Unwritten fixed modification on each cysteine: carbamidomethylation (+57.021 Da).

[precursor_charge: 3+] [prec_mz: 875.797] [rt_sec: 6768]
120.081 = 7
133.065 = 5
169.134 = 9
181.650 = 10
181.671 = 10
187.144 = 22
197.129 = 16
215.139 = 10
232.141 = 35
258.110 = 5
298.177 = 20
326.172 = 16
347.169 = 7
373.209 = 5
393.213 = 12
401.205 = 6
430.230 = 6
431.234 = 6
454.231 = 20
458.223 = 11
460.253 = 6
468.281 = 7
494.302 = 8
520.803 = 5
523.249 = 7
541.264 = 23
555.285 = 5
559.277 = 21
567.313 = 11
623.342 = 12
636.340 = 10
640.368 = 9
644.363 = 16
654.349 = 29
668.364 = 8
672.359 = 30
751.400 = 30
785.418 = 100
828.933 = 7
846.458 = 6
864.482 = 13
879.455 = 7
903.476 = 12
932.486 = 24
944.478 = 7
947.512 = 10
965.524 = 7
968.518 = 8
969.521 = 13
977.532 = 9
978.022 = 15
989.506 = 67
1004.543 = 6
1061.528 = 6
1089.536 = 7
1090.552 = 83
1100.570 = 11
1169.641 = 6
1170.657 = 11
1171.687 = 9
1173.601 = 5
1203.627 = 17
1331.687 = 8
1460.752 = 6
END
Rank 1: TIADTGIPVTPVEQLTGFPEVLDGR
Match confidence: 99%
Intensity explained: 76% | Bond coverage: 16 of 24 | Source protein: Bifunctional purine biosynthesis protein PurH (purH, P9WHM7) | Residues: 46-70 | Measured neutral mass: 2624.369 Da
Ions assigned:
120.081 F immonium
187.144 a2
197.129 b2-H2O
215.139 b2
232.141 y2
258.110 internal EQ
298.177 internal PVT
326.172 internal PVE
347.169 y3
373.209 a4
393.213 y7++
401.205 b4
454.231 internal PVEQ
460.253 y4
494.302 internal PVTPV
541.264 b6-H2O
559.277 b6
567.313 internal PVEQL
623.342 internal PVTPVE
644.363 a7
654.349 b7-H2O
668.364 internal PVEQLT
672.359 b7
751.400 b8-H2O
785.418 y7
828.933 y15++
879.455 y16++
932.486 y8
968.518 y18-H2O++
969.521 b10
977.532 y18++
989.506 y9
1090.552 y10
1203.627 y11
1331.687 y12
1460.752 y13

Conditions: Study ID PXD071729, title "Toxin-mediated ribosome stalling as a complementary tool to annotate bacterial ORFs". The sample derives from Mycobacterium tuberculosis H37Rv. Peptides were generated by digestion with trypsin. Instrument used: Orbitrap Eclipse.